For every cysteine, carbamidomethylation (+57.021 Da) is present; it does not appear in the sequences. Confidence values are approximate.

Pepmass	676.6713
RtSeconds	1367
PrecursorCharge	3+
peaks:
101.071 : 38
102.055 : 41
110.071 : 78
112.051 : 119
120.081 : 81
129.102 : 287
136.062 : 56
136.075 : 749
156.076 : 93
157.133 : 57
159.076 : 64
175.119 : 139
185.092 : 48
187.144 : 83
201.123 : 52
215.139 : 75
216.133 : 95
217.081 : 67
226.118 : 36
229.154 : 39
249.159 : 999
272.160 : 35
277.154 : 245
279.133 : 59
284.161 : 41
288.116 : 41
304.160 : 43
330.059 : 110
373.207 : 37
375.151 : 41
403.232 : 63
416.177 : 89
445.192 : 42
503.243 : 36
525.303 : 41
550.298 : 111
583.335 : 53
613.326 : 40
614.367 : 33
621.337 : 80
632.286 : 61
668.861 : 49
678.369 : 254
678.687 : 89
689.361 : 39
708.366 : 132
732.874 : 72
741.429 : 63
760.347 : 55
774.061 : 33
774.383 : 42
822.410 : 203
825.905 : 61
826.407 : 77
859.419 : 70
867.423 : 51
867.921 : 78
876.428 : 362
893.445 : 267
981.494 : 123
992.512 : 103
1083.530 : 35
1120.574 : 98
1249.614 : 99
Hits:
1) YITGESKEQVANSAFVER, 99%
Modifications: none
Elemental formula: C88H138N24O31
Theoretical neutral mass: 2026.9960 Da
Precursor mass error: -1.9 ppm
Explained intensity: 67%
Backbone bonds with an ion: 15 of 17
Residues whose order the peaks leave open: Y1-I2, G4-E5
Identified fragments:
- immonium Q, 101.071
- immonium E, 102.055
- immonium F, 120.081
- immonium Y, 136.075
- internal TG, 159.076
- y1, 175.119
- internal IT-CO, 187.144
- internal IT, 215.139
- internal SK, 216.133
- internal ES, 217.081
- a2, 249.159
- internal ITG, 272.160
- b2, 277.154
- internal TGE, 288.116
- y2, 304.160
- internal TGES, 375.151
- y3, 403.232
- y4, 550.298
- y5, 621.337
- y12²⁺, 689.361
- y6, 708.366
- y13²⁺, 732.874
- y7, 822.410
- y15²⁺, 825.905
- y15²⁺+i, 826.407
- y16-H2O²⁺, 867.423
- y16-NH3²⁺, 867.921
- y16²⁺, 876.428
- y8, 893.445
- y9, 992.512
- y10, 1120.574
- y11, 1249.614

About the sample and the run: The sample was sourced from Homo sapiens. Note that fragmentation was by HCD.